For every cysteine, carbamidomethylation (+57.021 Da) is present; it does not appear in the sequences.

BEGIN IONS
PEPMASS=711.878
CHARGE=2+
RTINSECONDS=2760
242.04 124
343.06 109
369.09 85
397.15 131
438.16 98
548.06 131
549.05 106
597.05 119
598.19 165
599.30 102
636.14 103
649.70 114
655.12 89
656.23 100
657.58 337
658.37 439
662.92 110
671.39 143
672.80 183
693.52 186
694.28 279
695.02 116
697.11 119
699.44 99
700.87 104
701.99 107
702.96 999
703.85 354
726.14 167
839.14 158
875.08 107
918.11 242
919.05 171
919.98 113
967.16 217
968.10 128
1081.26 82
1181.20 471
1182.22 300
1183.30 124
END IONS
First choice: IQTIQLEYTDAK
Conf.: 99%
Formula: C63H103N15O22; Calculated monoisotopic mass: 1421.7402 Da; Bonds covered: 7 of 11; Measured neutral mass: 1421.741 Da; Order not shown by the fragments: Y8-K12
Fragment ions:
| m/z | ion |
|---|---|
| 242.04 | b2 |
| 343.06 | b3 |
| 438.16 | b4-18 |
| 597.05 | y5 |
| 655.12 | y11^2 |
| 697.11 | b6 |
| 702.96 | precursor-18^2 |
| 726.14 | y6 |
| 839.14 | y7 |
| 967.16 | y8 |
| 968.10 | y8 iso1 |
| 1181.20 | y10 |
| 1182.22 | y10 iso1 |

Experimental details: Untargeted LC-MS runs of samples labelled Opuntia (prickly pear cactus), in two groups coded E and EndoR that were acquired on different occasions. Digestion enzyme: trypsin. The experiment used CID for fragmentation. Fragments were measured at unit resolution, so match them within 0.5 m/z.